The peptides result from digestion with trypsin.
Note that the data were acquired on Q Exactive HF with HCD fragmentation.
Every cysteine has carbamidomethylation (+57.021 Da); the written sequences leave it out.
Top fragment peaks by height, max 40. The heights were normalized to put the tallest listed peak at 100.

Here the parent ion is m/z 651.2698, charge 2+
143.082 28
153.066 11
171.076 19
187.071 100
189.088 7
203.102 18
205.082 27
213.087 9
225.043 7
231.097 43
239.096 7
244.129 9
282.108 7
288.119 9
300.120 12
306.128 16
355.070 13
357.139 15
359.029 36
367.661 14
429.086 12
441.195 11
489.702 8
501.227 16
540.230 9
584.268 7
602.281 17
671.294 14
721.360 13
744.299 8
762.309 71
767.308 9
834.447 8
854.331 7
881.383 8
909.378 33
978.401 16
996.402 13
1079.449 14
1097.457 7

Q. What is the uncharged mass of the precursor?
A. That works out to 1300.525 Da: (m/z − 1.00728) × 2.

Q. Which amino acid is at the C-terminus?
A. Glycine, G.

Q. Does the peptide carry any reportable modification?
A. None to report.

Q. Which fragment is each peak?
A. y2 = 205.082, y3 = 306.128, y5 = 540.230, b2 = 143.082, b5 = 501.227, b6 = 602.281, b7 = 762.309, b8 = 909.378, b9 = 996.402, b10 = 1097.457, y2-18 = 187.071, y3-18 = 288.119, b6-18 = 584.268, b7-18 = 744.299, b9-18 = 978.401, b9-18^2 = 489.702, b10-18 = 1079.449, a8 = 881.383, internal-ST-18 = 171.076, internal-ST = 189.088, internal-TE-28 = 203.102, internal-TE-18 = 213.087, internal-TE = 231.097, internal-DK = 244.129

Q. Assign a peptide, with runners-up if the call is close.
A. AADKDTCFSTEG (prob. 0.99)

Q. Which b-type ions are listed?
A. b2, b5, b6, b7, b8, b9 and b10.